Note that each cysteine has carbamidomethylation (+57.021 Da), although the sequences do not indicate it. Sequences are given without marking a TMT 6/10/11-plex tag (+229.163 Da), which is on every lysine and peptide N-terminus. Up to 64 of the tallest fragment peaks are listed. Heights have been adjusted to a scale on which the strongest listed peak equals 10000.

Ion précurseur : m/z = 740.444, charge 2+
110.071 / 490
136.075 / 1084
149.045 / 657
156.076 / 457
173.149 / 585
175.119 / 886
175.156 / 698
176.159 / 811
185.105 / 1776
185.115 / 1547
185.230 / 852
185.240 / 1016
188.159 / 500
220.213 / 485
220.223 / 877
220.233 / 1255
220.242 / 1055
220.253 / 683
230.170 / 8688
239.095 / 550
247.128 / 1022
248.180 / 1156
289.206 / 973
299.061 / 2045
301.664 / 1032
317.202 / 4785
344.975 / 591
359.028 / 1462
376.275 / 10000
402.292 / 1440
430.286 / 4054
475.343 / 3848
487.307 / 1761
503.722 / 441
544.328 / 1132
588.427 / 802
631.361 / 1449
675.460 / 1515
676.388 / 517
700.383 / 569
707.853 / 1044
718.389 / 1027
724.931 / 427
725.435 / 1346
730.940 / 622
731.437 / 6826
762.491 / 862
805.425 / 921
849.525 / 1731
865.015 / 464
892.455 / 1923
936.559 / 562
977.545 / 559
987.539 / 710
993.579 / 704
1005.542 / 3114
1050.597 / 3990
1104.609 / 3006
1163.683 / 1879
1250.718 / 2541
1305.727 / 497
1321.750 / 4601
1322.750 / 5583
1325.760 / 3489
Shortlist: {"SLGGSSSSIVK": "99%"}
Modifications: only the fixed ones | Molecular formula: C58[13C]8H116N14[15N]2O21 | Theoretical neutral mass: 1478.8710 Da | Matched intensity: 60% | Protein match: Aspartate carbamoyltransferase (pyrB, A0ABX6NJ78) | Residues: 82-92 | Precursor neutral mass: 1478.873 Da | Cleavage: one end was not made by the enzyme | Order not fixed by the main ion series: none
Assignments:
| m/z | ion |
|---|---|
| 230.170 | cleaved tag |
| 289.206 | a1+ |
| 317.202 | b1+ |
| 376.275 | y1+ |
| 402.292 | a2+ |
| 430.286 | b2+ |
| 475.343 | y2+ |
| 487.307 | b3+ |
| 544.328 | b4+ |
| 588.427 | y3+ |
| 631.361 | b5+ |
| 675.460 | y4+ |
| 700.383 | b6-H2O+ |
| 718.389 | b6+ |
| 731.437 | parent-H2O++ |
| 762.491 | y5+ |
| 805.425 | b7+ |
| 849.525 | y6+ |
| 892.455 | b8+ |
| 936.559 | y7+ |
| 977.545 | a9+ |
| 993.579 | y8+ |
| 1005.542 | b9+ |
| 1050.597 | y9+ |
| 1104.609 | b10+ |
| 1163.683 | y10+ |

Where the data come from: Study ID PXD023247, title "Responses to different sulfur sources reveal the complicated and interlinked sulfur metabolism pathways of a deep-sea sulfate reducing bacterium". The origin of the sample is Oceanidesulfovibrio marinus. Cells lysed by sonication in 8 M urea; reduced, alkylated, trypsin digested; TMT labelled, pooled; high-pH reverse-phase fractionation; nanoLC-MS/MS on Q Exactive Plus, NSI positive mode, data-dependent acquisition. Experimental condition: run type: fraction series; strain: CS1; material: cells. Protease: trypsin. Measured on Q Exactive Plus (HCD).